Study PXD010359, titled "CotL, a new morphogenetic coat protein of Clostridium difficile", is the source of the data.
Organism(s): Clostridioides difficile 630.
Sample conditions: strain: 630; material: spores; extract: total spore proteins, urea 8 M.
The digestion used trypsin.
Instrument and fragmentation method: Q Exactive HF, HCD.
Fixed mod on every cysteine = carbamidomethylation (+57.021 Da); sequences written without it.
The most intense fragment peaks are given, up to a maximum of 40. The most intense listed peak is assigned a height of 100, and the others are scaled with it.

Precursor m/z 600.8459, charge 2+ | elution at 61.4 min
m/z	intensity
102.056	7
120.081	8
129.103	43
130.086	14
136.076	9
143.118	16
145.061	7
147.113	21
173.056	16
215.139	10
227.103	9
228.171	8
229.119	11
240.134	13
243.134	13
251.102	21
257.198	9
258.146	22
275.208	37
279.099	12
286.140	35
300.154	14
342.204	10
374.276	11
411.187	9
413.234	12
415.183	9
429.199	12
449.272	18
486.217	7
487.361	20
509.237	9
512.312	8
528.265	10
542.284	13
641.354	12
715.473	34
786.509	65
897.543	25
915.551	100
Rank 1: DGIEALDLVKK, very high, 99%
Mods: none
Residues whose order the peaks leave open: D1-G2, L6-D7
Ion assignments:
915.551  y8
786.509  y7
129.103  y1-H2O
275.208  y2
286.140  b3
715.473  y6
897.543  y8-H2O
258.146  a3
147.113  y1
487.361  y4
449.272  y8-H2O^2
173.056  b2
300.154  internal GIE
130.086  y1-NH3
243.134  internal IE
429.199  internal EALD
229.119  internal LD
374.276  y3
342.204  internal LDL
215.139  internal IE-CO
257.198  y2-H2O
415.183  b4
228.171  internal VK
102.056  immonium E
486.217  b5
145.061  a2